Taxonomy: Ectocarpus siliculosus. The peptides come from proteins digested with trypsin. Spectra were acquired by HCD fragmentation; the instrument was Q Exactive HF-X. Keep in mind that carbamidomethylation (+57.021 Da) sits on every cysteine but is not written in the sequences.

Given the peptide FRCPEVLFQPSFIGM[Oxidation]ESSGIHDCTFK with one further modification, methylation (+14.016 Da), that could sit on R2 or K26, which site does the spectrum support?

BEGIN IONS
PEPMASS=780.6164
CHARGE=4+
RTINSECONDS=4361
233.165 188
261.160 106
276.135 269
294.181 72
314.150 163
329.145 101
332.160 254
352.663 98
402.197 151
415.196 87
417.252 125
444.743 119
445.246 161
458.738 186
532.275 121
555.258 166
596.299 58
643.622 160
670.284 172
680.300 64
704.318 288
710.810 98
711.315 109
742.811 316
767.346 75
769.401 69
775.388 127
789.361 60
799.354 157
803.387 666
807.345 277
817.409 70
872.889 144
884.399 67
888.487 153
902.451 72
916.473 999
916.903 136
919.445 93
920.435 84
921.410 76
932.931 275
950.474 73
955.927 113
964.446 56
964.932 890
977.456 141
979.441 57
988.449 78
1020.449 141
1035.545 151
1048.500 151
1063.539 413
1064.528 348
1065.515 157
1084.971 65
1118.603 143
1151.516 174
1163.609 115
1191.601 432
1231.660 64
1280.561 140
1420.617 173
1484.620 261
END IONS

ion(s): b6 at 803.387, b7 at 916.473 and y17 2+ at 964.932 | fits: R2 | does not fit: K26. R2 bears the modification, and the peptide is FR[Methyl]CPEVLFQPSFIGM[Oxidation]ESSGIHDCTFK.

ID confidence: 99%
Fragment ions: y2 +FK = 294.181, y4 +CT = 555.258, y5 +D = 670.284, y6 +H = 807.345, y7 +I = 920.435, y8 +G = 977.456, y10 +SS = 1151.516, y11 +E = 1280.561, y13 +GM[Oxidation] = 1484.620, y13 2+ = 742.811, y14 2+ +I = 799.354, y15 2+ +F = 872.889, y17 2+ +PS = 964.932, y17 3+ = 643.622, b5 = 704.318, b5 2+ = 352.663, b6 +V = 803.387, b6 2+ = 402.197, b7 +L = 916.473, b7 2+ = 458.738, b8 +F = 1063.539, b8 2+ = 532.275, b9 +Q = 1191.601, b9 2+ = 596.299, y13-CH4SO = 1420.617, y13-CH4SO 2+ = 710.810, y17-CH4SO 2+ = 932.931, y17-H2O 2+ = 955.927, y18-NH3 2+ = 1020.449, a6 = 775.388, a8 = 1035.545, a9 = 1163.609, int LF-CO = 233.165, int LF = 261.160, int FQ = 276.135, int PSF-H2O = 314.150, int PSF = 332.160, int PSFI = 445.246, y13-CH4SO 2+ isotope = 711.315